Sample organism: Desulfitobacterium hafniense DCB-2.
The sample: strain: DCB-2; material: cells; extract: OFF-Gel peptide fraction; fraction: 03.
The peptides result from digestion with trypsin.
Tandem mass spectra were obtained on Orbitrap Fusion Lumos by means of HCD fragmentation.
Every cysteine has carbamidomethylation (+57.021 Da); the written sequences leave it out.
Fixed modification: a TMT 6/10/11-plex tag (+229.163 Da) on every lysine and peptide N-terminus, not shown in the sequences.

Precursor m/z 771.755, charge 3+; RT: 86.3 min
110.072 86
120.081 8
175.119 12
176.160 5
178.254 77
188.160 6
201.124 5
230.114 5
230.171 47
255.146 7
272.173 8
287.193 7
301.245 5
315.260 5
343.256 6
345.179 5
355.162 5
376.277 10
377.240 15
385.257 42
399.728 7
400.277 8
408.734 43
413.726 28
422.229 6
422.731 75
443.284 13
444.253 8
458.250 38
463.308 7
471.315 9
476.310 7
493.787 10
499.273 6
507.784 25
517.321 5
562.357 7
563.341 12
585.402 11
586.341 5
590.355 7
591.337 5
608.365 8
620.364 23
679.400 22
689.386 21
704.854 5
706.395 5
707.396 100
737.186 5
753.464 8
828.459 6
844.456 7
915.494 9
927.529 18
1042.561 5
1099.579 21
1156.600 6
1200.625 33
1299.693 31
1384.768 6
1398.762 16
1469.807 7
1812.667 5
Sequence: LGYGSHAVVTGDVTQVDLPR
Confidence in the match: 99%
Elemental formula: C99[13C]4H166N27[15N]O32; Calculated mass: 2312.2327 Da; Share of listed intensity explained: 68%; Cleavages seen: 16 of 19; Species: Desulfitobacterium hafniense; Measured neutral mass: 2312.243 Da; Stretches of unproven order: T14-D17
Fragment ions: 110.072 (imm. H), 175.119 (y_1), 201.124 (VT internal), 230.114 (TQ internal), 230.171 (cleaved tag), 255.146 (y_2-NH3), 272.173 (y_2), 315.260 (a_1), 343.256 (b_1), 385.257 (y_3), 400.277 (b_2), 413.726 (b_6-H2O++), 422.731 (b_6++), 458.250 (b_7++), 507.784 (b_8++), 563.341 (b_3), 620.364 (b_4), 679.400 (a_5), 689.386 (b_5-H2O), 707.396 (b_5), 828.459 (y_7), 844.456 (b_6), 915.494 (b_7), 927.529 (y_8), 1042.561 (y_9), 1099.579 (y_10), 1200.625 (y_11), 1299.693 (y_12), 1398.762 (y_13), 1469.807 (y_14)